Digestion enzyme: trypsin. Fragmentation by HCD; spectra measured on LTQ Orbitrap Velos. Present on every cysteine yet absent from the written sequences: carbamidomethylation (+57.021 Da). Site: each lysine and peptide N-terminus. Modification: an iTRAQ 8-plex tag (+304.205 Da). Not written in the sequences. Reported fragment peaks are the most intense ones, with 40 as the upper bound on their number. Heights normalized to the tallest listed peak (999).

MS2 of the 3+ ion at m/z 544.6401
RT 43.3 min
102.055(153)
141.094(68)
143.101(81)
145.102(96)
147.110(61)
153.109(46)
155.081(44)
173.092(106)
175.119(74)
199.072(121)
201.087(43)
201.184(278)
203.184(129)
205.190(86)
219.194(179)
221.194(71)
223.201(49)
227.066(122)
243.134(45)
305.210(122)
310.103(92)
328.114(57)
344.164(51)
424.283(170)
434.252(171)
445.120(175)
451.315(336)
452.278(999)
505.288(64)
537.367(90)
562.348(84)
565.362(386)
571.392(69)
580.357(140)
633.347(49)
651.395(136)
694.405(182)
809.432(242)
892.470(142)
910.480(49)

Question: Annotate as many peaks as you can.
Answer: y1+ +K (451.315) | y2+ +E (580.357) | y3+ +A (651.395) | b1+ +F (452.278) | b2+ +I (565.362) | b3+ +E (694.405) | b4+ +D (809.432) | b5+ +T (910.480) | y2-H2O+ (562.348) | b5-H2O+ (892.470) | a1+ (424.283) | a2+ (537.367) | int. TA-H2O (155.081) | int. TA (173.092) | int. AE (201.087) | int. IE (243.134) | imm. E (102.055) | cleaved tag (305.210)

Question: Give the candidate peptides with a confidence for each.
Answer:
  FIEDTAAEK (0.99)

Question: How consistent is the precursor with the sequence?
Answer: Calculated m/z: 544.6415; error: -2.6 ppm.

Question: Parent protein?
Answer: Aminoacylase-1A (Acy1a, Q6AYS7, Rattus norvegicus), residues 210 to 218; it is shared, with other genes numbering 2.

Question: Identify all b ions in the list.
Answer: b1, b2, b3, b4 and b5.